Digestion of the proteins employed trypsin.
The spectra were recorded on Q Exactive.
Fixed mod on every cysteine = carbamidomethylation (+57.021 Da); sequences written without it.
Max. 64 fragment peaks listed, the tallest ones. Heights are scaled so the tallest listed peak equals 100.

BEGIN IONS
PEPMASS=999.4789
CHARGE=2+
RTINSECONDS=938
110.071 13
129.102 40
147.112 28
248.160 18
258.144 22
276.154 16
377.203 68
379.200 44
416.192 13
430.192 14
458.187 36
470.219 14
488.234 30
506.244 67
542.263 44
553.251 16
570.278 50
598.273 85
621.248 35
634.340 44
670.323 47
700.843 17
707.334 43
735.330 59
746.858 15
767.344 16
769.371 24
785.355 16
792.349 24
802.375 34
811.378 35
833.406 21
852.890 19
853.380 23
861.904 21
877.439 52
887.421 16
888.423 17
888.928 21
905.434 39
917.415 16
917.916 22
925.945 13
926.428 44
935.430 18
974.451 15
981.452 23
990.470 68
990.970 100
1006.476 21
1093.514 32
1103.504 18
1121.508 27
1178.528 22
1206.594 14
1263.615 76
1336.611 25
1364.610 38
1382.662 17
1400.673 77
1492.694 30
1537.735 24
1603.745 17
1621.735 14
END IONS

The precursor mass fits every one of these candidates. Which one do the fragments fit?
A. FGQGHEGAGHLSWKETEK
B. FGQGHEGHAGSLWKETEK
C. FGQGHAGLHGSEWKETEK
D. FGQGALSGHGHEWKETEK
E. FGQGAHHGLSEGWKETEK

E
Matching the b and y ions to the spectrum gives 15 for A, 15 for B, 20 for C, 17 for D and 29 for E.

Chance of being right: 0.99
Matched peaks: imm H (110.07), y1-H2O (129.10), y1 (147.11), y2-H2O (258.14), y2 (276.15), y3 (377.20), y4-H2O (488.23), y4 (506.24), a6 (570.28), b6 (598.27), y5 (634.34), y12²⁺ (700.84), a7 (707.33), b7 (735.33), b14²⁺ (746.86), y13²⁺ (769.37), b8 (792.35), b15-H2O²⁺ (802.38), b15²⁺ (811.38), y15²⁺ (833.41), b16-H2O²⁺ (852.89), b16-NH3²⁺ (853.38), b16²⁺ (861.90), y7 (877.44), b9-H2O (887.42), b9-H2O iso1 (888.42), y16-NH3²⁺ (888.93), b9 (905.43), b17-H2O²⁺ (917.42), b17-NH3²⁺ (917.92), y17²⁺ (925.95), b17²⁺ (926.43), b10-H2O (974.45), prec-H2O²⁺ (990.47), prec-NH3²⁺ (990.97), y8 (1006.48), y9 (1093.51), b11-H2O (1103.50), b11 (1121.51), b12 (1178.53), y10 (1206.59), y11 (1263.62), a13 (1336.61), b13 (1364.61), y12-H2O (1382.66), y12 (1400.67), b14 (1492.69), y13 (1537.74), b15-H2O (1603.75), b15 (1621.74)